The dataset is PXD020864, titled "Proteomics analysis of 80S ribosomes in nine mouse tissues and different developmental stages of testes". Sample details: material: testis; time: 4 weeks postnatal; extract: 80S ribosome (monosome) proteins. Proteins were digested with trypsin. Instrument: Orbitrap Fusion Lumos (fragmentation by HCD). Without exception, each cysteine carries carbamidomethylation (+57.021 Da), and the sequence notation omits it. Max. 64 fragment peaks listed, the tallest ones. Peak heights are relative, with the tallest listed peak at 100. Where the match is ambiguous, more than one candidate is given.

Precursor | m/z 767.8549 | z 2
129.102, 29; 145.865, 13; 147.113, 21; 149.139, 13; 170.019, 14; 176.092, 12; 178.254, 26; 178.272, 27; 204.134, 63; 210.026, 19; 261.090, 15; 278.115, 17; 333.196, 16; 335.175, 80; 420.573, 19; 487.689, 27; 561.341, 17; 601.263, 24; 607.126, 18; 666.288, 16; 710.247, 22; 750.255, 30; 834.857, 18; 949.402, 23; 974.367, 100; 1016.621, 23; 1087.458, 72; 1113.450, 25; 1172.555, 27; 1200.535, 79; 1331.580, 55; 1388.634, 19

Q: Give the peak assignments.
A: 129.102 -> y1-H2O, 147.113 -> y1, 204.134 -> y2, 335.175 -> y3, 487.689 -> b8++, 561.341 -> y5, 601.263 -> b5, 666.288 -> b11++, 974.367 -> b8, 1087.458 -> b9, 1200.535 -> b10, 1331.580 -> b11

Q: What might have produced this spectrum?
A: AREEDEEDLLMGK
Assignment confidence: confident, 99%

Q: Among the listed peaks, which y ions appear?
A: y1, y2, y3 and y5.

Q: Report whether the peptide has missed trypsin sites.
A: Uncut after R2; total 1.